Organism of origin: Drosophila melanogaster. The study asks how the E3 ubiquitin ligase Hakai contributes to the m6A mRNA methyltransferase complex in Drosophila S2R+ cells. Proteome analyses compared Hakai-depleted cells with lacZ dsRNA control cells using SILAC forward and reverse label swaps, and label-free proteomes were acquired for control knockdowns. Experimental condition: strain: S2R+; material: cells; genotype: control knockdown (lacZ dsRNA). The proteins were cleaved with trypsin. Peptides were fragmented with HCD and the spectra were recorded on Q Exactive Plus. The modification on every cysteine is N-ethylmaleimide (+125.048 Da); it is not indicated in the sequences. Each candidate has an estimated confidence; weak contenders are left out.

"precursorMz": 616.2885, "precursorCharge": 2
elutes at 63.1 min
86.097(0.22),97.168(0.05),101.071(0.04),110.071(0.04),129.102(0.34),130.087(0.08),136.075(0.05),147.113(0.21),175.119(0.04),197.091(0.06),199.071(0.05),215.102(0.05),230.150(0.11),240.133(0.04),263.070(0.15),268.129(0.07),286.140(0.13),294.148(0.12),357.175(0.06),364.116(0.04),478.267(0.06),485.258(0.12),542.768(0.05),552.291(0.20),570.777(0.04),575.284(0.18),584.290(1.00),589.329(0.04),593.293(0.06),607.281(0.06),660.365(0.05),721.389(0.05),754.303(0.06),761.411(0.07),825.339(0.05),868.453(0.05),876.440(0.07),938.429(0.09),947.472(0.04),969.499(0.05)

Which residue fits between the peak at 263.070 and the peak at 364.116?
Difference 101.046, in line with threonine (T) (residue mass 101.048).

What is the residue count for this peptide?
Number of residues: 10.

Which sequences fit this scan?
M(+15.99)DTFKDAIM(+15.99)K (confidence 0.99)

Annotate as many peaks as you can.
86.097,Imm-L/I
129.102,y1-H2O
130.087,y1-NH3
147.113,y1
199.071,b2-CH4SO
230.150,y2-CH4SO
263.070,b2
294.148,y2
364.116,b3
478.267,y4
485.258,y8++
542.768,y9++
575.284,y5-H2O
584.290,p-CH4SO++
593.293,y5
607.281,p-H2O++
721.389,y6
754.303,b6
825.339,b7
868.453,y7
938.429,b8
969.499,y8

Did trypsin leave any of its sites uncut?
The chain stayed uncut after K5, which makes 1.

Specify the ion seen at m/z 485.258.
For m/z 485.258, the assignment is y8++: the last 8 residues (TFKDAIMK), charge 2+.

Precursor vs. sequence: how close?
Expected m/z 616.2885; deviation 0.0 ppm.

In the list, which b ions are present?
b2, b3, b6, b7 and b8.